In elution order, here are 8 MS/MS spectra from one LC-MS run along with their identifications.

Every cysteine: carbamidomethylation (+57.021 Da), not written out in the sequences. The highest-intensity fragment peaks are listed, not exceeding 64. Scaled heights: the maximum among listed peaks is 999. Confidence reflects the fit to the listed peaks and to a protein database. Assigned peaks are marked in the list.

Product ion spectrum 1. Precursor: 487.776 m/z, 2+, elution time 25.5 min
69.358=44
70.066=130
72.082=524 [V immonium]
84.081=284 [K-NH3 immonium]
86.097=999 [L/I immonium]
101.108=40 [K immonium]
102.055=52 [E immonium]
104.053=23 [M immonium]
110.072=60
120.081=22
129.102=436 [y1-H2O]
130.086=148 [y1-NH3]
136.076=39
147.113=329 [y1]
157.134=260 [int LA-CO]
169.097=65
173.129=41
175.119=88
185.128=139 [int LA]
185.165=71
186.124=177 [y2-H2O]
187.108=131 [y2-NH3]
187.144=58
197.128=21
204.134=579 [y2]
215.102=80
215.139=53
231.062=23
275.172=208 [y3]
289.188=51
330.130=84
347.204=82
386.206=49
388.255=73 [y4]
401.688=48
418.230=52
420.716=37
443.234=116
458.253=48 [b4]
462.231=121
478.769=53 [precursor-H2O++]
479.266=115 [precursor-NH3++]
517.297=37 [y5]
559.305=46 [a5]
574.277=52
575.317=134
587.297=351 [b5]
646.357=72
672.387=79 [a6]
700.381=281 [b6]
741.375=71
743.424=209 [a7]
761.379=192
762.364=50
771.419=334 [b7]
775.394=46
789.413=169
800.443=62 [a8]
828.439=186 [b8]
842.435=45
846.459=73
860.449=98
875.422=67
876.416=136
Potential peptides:
* RVMAELAGK, near certain, 99%
Source protein: Pyruvate dehydrogenase E1 component subunit alpha (pdhA, A0A3G8M3V7)

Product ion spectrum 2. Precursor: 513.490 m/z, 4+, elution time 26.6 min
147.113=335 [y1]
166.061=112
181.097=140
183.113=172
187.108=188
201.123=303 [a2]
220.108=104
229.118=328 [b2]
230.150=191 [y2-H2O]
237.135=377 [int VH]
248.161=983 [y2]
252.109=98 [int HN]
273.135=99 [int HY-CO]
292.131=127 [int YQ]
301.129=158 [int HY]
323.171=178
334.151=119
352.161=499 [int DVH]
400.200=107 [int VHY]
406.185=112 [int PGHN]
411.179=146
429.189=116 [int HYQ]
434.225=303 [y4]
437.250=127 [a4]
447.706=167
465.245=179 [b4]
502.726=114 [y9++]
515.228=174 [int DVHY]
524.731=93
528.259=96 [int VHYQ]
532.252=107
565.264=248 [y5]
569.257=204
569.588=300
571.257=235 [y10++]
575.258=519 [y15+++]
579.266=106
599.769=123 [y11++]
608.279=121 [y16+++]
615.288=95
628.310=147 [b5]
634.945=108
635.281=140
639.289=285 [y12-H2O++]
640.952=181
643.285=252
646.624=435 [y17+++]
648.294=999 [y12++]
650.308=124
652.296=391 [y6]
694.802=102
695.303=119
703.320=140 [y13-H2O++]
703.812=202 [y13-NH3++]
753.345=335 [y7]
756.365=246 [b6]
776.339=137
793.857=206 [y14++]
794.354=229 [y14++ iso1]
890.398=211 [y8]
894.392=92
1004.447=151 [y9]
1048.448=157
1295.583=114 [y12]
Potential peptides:
* LDVHYQPGHNHTSMGETK, near certain, 99%
Source protein: Nitrous-oxide reductase (nosZ, A0A9W6GZE9)

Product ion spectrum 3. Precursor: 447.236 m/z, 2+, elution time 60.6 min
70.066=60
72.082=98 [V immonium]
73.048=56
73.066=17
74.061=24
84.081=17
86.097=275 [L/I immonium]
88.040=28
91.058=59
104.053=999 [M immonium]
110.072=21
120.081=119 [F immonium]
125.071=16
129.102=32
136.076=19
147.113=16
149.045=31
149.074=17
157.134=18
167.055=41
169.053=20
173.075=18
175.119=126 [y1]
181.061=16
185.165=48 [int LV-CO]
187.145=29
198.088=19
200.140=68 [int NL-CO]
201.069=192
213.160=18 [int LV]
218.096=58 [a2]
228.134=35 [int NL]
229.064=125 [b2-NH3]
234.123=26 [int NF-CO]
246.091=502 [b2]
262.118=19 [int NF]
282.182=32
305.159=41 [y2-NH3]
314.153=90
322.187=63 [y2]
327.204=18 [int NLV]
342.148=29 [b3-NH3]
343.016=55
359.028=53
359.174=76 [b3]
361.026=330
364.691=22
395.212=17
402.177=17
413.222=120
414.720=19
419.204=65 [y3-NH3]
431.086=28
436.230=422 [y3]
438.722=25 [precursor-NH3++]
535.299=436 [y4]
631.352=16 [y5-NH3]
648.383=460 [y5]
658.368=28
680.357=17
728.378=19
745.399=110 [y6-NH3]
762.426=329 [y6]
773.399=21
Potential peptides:
* MNLVNFR, near certain, 99%

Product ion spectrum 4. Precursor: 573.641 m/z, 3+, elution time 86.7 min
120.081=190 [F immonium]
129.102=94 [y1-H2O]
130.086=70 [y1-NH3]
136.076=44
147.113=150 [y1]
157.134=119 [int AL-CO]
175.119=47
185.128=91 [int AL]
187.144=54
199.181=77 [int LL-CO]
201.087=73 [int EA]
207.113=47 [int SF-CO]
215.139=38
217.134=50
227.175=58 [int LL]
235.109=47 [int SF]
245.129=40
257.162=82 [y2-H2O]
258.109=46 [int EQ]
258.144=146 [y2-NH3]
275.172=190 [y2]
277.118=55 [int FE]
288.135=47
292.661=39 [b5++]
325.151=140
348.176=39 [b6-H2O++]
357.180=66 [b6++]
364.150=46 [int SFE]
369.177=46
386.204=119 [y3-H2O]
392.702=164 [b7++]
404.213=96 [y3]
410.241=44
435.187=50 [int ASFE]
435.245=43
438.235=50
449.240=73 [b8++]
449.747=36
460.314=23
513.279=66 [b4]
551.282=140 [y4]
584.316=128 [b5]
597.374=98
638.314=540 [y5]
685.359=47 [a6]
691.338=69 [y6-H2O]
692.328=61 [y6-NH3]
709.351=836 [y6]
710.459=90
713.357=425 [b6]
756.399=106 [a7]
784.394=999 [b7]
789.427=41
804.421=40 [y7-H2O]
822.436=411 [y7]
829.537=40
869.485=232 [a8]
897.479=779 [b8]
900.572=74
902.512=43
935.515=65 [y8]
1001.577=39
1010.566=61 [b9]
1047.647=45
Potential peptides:
* LRNEAEALLASFEQK, near certain, 99%
Source protein: ATP synthase subunit b (atpF, A0ABX6EFT6)

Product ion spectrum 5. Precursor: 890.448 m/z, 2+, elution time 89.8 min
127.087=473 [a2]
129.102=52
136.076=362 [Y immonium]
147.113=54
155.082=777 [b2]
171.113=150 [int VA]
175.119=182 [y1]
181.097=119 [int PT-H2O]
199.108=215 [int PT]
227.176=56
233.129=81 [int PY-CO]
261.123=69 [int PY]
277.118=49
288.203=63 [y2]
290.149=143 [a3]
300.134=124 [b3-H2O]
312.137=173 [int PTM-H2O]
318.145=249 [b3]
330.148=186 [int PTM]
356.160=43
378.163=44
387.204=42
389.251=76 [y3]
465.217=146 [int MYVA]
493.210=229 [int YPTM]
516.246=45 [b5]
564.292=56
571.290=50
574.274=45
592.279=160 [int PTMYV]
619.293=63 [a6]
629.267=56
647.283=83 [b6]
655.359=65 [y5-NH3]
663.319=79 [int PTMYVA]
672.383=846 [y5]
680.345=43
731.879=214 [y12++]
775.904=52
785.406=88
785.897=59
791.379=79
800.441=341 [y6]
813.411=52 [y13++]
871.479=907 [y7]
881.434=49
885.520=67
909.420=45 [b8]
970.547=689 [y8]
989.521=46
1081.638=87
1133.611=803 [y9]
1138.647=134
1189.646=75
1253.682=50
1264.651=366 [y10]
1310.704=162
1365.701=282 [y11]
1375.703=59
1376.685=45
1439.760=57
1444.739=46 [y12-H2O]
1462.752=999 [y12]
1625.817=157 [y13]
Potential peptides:
* GPYPTMYVAQPWTIR, near certain, 99%

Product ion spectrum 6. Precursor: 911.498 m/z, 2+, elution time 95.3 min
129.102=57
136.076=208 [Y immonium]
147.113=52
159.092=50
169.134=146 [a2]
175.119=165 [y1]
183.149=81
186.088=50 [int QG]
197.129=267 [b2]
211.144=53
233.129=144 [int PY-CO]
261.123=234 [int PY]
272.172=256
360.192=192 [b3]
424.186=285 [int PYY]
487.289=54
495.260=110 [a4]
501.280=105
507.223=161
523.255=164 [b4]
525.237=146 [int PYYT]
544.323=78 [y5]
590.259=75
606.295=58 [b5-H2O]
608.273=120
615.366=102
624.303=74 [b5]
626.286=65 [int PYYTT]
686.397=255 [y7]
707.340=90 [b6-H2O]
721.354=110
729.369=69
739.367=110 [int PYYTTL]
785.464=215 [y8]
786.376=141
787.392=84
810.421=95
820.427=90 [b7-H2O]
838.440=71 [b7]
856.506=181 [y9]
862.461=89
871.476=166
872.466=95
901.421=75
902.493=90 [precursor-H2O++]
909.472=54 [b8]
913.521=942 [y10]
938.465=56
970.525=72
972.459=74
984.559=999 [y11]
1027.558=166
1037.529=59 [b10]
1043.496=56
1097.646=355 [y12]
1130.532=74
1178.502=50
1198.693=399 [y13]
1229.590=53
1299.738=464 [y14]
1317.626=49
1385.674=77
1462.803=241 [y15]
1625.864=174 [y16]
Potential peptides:
* VPYYTTLAGAVAAAQGIR, near certain, 99%
Source protein: Carbamoyl phosphate synthase large chain (carB, A0A3G8M6W3)

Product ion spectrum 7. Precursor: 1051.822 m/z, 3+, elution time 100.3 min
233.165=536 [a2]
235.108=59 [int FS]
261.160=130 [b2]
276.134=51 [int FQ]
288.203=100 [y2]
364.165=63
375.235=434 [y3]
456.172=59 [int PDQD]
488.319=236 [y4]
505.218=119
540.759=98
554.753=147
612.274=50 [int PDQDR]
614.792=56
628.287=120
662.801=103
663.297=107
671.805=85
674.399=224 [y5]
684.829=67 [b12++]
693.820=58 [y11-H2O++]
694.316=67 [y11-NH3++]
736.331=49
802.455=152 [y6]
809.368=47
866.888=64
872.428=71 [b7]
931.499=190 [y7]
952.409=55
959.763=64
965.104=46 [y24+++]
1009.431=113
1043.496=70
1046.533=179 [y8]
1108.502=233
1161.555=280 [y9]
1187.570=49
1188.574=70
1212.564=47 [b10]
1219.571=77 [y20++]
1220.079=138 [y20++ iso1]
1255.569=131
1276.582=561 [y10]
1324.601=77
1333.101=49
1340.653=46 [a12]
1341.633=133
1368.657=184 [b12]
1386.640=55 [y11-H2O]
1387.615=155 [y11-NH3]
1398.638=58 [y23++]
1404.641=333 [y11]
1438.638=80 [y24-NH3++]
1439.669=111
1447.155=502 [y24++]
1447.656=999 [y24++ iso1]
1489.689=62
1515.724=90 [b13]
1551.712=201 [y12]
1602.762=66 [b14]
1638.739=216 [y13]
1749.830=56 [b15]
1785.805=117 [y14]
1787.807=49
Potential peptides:
* FLPDQDRPNEGVFSFQDDDEQWLSLR, near certain, 99%
Source protein: Histidine--tRNA ligase (hisS, A0ABX6EJ14)

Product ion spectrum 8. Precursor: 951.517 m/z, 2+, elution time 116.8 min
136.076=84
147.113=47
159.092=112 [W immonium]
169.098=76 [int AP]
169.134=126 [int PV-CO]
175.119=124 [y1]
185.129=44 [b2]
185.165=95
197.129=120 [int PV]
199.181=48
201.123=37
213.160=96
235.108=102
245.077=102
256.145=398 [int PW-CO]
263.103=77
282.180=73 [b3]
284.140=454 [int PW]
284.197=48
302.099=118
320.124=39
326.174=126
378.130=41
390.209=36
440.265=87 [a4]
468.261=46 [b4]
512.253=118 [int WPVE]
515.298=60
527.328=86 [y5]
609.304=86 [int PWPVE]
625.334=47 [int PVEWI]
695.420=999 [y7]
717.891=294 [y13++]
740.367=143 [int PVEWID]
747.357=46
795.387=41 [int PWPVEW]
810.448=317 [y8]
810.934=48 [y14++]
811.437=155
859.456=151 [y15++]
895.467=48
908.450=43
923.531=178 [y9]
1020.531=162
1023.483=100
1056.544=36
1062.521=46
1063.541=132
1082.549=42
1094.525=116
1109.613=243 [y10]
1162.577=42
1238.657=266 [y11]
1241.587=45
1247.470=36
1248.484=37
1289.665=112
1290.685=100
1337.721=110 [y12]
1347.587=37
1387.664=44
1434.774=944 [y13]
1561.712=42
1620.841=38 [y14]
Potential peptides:
* LAPWPVEWIDPAPAIAR, near certain, 99%
Source protein: Glutamate racemase (murI, A0ABX6ELX8)

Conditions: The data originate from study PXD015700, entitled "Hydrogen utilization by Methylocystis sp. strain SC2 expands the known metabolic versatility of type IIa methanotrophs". Sample species: Methylocystis hydrogenophila. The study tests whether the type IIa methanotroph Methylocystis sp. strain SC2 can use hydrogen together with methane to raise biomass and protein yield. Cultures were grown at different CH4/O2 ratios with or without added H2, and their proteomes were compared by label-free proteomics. The sample: strain: SC2; material: cells. Enzymatic digestion was performed using trypsin. Spectra from Q Exactive.